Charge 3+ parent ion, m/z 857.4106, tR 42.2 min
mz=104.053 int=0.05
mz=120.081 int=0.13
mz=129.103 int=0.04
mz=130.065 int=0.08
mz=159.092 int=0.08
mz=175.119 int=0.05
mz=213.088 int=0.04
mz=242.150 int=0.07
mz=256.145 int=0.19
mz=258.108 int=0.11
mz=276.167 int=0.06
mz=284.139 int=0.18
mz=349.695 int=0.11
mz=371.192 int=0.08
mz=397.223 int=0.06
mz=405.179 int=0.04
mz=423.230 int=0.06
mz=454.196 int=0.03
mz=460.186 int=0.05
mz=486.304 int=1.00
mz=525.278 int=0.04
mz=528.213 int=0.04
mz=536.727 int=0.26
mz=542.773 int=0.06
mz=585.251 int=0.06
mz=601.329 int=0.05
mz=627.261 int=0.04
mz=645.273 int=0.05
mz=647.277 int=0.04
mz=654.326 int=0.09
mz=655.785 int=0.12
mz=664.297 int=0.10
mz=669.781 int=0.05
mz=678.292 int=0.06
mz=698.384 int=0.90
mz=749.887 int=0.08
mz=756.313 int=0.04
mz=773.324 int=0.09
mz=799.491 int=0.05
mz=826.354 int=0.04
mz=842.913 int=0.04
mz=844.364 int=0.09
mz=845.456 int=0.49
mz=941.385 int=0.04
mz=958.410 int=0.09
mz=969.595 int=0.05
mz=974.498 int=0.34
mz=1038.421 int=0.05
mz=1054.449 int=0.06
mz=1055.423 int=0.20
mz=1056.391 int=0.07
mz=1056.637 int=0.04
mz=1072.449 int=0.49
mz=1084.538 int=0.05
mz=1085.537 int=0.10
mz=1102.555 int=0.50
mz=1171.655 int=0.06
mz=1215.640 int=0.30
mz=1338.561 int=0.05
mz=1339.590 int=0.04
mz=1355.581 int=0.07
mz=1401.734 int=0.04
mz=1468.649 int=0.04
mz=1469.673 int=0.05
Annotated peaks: y1 175.119; y2 276.167; y4 486.304; y5 601.329; y6 698.384; y6++ 349.695; y7 845.456; y7++ 423.230; y8 974.498; y9 1102.555; y10 1215.640; y12++ 749.887; b5 460.186; b7 645.273; b8 773.324; b9 844.364; b10 958.410; b11 1072.449; b13 1355.581; y9-H2O 1084.538; y9-NH3 1085.537; y9-H2O++ 542.773; b7-H2O 627.261; b9-H2O 826.354; b10-NH3 941.385; b11-NH3 1055.423; b13-NH3 1338.561; a2 129.103; PD internal 213.088; LQ internal 242.150; PW-CO internal 256.145; QE internal 258.108; PW internal 284.139; LQE internal 371.192; PWL internal 397.223; QEF internal 405.179; PWLQE internal 654.326; imm(M) 104.053; imm(F) 120.081; imm(W) 159.092
Match: VGMGDGQQANNPWLQEFPDPITR [confident]
Chemical formula: C112H168N32O36S; Precursor mass error: +3.1 ppm; Share of listed intensity explained: 82%; Protein match: 4Fe-4S ferredoxin iron-sulfur binding domain-containing protein (Celly_1857, F0RCI3)

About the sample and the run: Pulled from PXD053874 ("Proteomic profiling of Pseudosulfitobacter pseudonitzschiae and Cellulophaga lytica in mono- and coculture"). The study's record names Cellulophaga lytica and Pseudosulfitobacter pseudonitzschiae. Recorded for this sample: material: cells from agar colonies; medium: RMAR agar (1.2% agar). Proteins were subjected to digestion with trypsin. The mass spectrometer used was Orbitrap Exploris 480, with HCD as the fragmentation method.